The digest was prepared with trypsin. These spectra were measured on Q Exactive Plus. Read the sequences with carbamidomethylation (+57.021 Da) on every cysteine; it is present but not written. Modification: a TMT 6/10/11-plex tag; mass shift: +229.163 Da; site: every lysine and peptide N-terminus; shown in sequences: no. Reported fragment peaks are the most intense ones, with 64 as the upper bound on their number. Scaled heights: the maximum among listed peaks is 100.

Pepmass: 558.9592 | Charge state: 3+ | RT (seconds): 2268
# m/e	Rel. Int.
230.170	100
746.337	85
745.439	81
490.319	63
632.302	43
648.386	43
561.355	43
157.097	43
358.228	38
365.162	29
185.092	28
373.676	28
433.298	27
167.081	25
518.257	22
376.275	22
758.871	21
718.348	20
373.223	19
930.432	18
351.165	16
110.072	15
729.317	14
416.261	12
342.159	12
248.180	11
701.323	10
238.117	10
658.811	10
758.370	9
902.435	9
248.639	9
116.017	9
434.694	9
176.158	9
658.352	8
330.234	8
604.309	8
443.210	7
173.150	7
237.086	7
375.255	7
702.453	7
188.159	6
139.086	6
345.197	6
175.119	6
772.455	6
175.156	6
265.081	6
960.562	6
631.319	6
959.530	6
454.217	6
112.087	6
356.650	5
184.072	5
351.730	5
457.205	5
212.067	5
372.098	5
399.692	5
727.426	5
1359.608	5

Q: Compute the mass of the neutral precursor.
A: 1673.856 Da, i.e. (m/z − 1.00728) × 3.

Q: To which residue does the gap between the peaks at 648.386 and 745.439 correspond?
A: The peaks are 97.053 apart, matching proline (P) with residue mass 97.053.

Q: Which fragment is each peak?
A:
157.097: int(PS-CO)
167.081: int(PS-H2O)
185.092: int(PS)
230.170: tag ion
330.234: a1
358.228: b1
373.223: y6 2+
376.275: y1
433.298: y2
490.319: y3
518.257: b2
561.355: y4
604.309: a3
632.302: b3
648.386: y5
727.426: y6-H2O
729.317: b4-NH3
745.439: y6
902.435: a6
930.432: b6

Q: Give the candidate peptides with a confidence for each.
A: QCNNPSPSAGGK
Match probability: 99%
Next best: none

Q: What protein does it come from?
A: Complement component C7 (C7, Q29RQ1), residues 522 to 533.